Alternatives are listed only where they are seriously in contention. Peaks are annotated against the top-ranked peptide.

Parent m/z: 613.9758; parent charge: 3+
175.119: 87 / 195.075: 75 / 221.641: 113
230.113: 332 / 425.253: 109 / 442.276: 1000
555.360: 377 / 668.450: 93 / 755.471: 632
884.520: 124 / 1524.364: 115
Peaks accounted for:
175.119: y1
221.641: y4²⁺
230.113: b2
425.253: y4-NH3
442.276: y4
555.360: y5
668.450: y6
755.471: y7
884.520: y8
Call: TQYSSEM[+15.9949]LESLLPGIR (prob. 90%)
Mods: oxidation on M7
Elemental formula: C79H130N20O28S
Monoisotopic mass: 1838.9084 Da
Precursor mass error: -1.5 ppm
Explained intensity: 94%
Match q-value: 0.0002
Observed mass: 1838.906 Da
Residues the ladder does not order: T1-Q2, Y3-L8, P13-I15

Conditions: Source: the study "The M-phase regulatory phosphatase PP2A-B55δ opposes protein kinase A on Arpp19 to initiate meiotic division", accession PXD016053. Organism: Xenopus laevis. The sample was digested using trypsin. Spectra from Q Exactive Plus.